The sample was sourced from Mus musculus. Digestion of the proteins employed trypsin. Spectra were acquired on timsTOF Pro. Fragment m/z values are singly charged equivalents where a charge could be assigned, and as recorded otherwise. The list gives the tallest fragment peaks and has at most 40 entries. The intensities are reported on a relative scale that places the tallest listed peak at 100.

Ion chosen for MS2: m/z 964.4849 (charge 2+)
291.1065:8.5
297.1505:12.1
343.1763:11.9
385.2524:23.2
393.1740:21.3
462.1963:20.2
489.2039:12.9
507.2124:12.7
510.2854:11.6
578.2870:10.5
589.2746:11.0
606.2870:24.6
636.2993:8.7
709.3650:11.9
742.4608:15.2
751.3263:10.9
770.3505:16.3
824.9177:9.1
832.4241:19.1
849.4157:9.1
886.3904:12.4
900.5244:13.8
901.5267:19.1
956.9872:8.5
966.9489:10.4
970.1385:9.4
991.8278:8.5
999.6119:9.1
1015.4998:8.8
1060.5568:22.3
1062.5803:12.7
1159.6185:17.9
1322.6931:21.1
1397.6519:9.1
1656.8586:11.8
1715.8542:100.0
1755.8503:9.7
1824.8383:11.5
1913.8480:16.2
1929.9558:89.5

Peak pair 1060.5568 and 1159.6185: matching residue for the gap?
The spacing of 99.0617 matches valine (V), whose residue mass is 99.0684.

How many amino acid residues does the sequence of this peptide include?
16 amino acid residues.

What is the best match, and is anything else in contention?
1. TYQNVYVC[+57.0215]TGPLFLPR - 0.99

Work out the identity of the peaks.
* 385.2524 = y3+
* 742.4608 = y6+
* 900.5244 = y8+
* 1060.5568 = y9+
* 1159.6185 = y10+
* 1322.6931 = y11+
* 832.4241 = y14++
* 393.1740 = b3+
* 507.2124 = b4+
* 606.2870 = b5+
* 489.2039 = b4-H2O+
* 751.3263 = b6-H2O+
* 578.2870 = a5+

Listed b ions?
b3, b4 and b5.

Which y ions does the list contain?
y3, y6, y8, y9, y10, y11 and y14.